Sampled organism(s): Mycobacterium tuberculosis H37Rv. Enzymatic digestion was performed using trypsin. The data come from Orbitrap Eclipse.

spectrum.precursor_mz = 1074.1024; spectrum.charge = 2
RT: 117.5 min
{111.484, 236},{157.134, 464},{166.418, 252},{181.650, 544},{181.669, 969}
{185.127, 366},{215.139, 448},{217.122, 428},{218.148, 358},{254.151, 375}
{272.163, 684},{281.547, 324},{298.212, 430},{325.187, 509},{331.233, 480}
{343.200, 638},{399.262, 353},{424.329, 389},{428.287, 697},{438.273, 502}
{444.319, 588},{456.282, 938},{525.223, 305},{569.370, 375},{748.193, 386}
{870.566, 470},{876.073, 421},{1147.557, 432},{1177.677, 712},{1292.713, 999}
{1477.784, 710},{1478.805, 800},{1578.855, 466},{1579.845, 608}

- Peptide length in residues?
  A total of 21 residues.

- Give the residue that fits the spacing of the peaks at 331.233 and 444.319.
  Gap 113.086: leucine or isoleucine (L/I), residue mass 113.084.

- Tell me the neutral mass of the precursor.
  Mass (neutral) 2146.190 Da, computed as (m/z − 1.00728) × 2.

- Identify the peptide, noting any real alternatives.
  ALITGITGQDGSYLAELLLAK (0.99)

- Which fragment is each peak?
  157.134: a_2, 185.127: b_2, 215.139: int(IT), 218.148: y_2, 254.151: int(ITG-H2O), 272.163: int(ITG), 298.212: b_3, 331.233: y_3, 399.262: b_4, 428.287: a_5, 438.273: b_5-H2O, 444.319: y_4, 456.282: b_5, 569.370: b_6, 870.566: y_8, 1177.677: y_11, 1292.713: y_12, 1477.784: y_14, 1578.855: y_15, 1579.845: y_15 iso1

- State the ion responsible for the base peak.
  Ion: y_12. m/z: 1292.713. Corresponds to the last 12 residues (DGSYLAELLLAK), charge 1+.